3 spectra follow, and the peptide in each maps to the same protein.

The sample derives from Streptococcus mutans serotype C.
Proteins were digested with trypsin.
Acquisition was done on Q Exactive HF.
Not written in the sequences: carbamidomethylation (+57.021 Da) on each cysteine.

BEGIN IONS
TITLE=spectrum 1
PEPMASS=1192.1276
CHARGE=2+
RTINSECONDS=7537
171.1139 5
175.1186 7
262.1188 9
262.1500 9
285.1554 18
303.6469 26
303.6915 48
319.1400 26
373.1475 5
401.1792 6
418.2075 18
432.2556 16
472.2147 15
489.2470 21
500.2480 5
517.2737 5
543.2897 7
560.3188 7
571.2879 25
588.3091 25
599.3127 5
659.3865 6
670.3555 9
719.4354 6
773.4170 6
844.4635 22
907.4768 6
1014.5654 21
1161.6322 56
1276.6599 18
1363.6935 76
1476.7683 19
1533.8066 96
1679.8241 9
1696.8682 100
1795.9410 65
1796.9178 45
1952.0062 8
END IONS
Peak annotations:
ion	m/z
y1	175.1186
y2	262.1500
y4	432.2556
y6	659.3865
y7	773.4170
y8	844.4635
y10	1014.5654
y11	1161.6322
y12	1276.6599
y13	1363.6935
y14	1476.7683
y15	1533.8066
y16	1696.8682
y17	1795.9410
b2	171.1139
b3	285.1554
b5	489.2470
b6	588.3091
b9	907.4768
b19	1952.0062
y16-NH3	1679.8241
b5-NH3	472.2147
b6-NH3	571.2879
b7-NH3	670.3555
a6	560.3188
internal NF	262.1188
internal NFG	319.1400
internal VNFG	418.2075
Shortlist:
1) AVNFGVVYGISDFGLANNLGISR | very high

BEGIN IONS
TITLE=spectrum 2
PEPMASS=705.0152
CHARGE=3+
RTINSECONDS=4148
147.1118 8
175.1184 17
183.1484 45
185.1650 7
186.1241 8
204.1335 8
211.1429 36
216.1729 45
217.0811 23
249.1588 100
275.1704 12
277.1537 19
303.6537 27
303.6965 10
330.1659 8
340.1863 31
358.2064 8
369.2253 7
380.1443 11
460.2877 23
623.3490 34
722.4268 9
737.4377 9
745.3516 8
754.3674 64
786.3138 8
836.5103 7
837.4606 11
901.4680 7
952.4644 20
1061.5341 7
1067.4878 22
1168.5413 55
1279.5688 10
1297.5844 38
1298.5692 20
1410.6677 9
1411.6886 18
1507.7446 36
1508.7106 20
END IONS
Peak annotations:
ion	m/z
y1	147.1118
y3	275.1704
y5	460.2877
y6	623.3490
y7	722.4268
y8	837.4606
y9	952.4644
y10	1067.4878
y11	1168.5413
y12	1297.5844
y13	1410.6677
y14	1507.7446
y14++	754.3674
b2	277.1537
y12-H2O	1279.5688
y14-H2O++	745.3516
a2	249.1588
internal LP-CO	183.1484
internal GK	186.1241
internal LP	211.1429
internal TD	217.0811
internal TDL	330.1659
internal PLE	340.1863
internal YTD	380.1443
Shortlist:
1) LYTDLPLETDDDVYGKGAK | very high

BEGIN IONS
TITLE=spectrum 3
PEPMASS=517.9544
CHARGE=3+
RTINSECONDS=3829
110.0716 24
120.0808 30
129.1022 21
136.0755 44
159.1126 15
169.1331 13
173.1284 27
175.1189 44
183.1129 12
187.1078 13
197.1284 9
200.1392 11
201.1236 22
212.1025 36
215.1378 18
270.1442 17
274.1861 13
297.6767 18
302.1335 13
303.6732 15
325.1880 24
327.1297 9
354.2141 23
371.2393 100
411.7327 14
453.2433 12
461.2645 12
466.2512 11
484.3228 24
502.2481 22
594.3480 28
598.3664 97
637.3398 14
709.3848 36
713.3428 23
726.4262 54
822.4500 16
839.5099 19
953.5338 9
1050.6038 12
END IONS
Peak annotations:
ion	m/z
y1	175.1189
y2	274.1861
y3	371.2393
y4	484.3228
y5	598.3664
y6	726.4262
y7	839.5099
y9	1050.6038
b2	201.1236
b5	502.2481
b7	713.3428
y3-NH3	354.2141
b2-H2O	183.1129
b3-H2O	270.1442
a2	173.1284
internal SV-CO	159.1126
internal PV-CO	169.1331
internal SV	187.1078
internal PV	197.1284
internal PN	212.1025
internal SVD	302.1335
internal PNL	325.1880
internal DPN	327.1297
internal PNLQ	453.2433
Shortlist:
1) LSSVDPNLQNIPVR | very high

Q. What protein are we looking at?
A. DNA polymerase I (polA, A0AAX1K1A8).

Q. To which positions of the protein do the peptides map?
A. LYTDLPLETDDDVYGKGAK (416-434), LSSVDPNLQNIPVR (617-630), AVNFGVVYGISDFGLANNLGISR (709-731).

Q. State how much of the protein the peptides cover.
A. Sequence coverage: 56/878 residues, 6%.